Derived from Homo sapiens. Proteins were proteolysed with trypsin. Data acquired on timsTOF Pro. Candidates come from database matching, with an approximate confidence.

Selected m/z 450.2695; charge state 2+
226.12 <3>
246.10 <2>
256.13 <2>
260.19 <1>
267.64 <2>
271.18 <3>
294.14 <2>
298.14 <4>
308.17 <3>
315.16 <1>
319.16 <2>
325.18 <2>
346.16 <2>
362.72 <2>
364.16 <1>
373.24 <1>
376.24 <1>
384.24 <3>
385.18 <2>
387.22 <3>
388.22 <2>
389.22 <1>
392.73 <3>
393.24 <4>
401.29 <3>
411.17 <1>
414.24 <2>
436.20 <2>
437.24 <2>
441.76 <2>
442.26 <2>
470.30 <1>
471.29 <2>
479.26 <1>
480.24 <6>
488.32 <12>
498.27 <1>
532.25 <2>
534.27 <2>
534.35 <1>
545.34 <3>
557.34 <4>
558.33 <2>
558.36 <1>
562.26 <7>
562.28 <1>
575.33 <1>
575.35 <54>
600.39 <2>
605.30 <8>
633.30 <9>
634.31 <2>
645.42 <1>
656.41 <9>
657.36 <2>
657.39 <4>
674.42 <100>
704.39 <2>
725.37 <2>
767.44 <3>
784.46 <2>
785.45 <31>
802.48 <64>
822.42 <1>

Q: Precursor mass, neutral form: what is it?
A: 898.524 Da; that is (m/z − 1.00728) times 2.

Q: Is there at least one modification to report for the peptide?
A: No, there is none to report.

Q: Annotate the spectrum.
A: 401.29 -> y3, 488.32 -> y4, 575.35 -> y5, 674.42 -> y6, 802.48 -> y7, 226.12 -> b2, 325.18 -> b3, 271.18 -> y2-NH3, 470.30 -> y4-H2O, 471.29 -> y4-NH3, 557.34 -> y5-H2O, 558.33 -> y5-NH3, 656.41 -> y6-H2O, 657.39 -> y6-NH3, 784.46 -> y7-H2O, 785.45 -> y7-NH3, 392.73 -> y7-H2O²⁺, 387.22 -> int(VSSL)

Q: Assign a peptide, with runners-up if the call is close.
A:
1) PQVSSLLR (very high)

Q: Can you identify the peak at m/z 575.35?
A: That peak, m/z 575.35, is y5: the last 5 residues (SSLLR), charge 1+.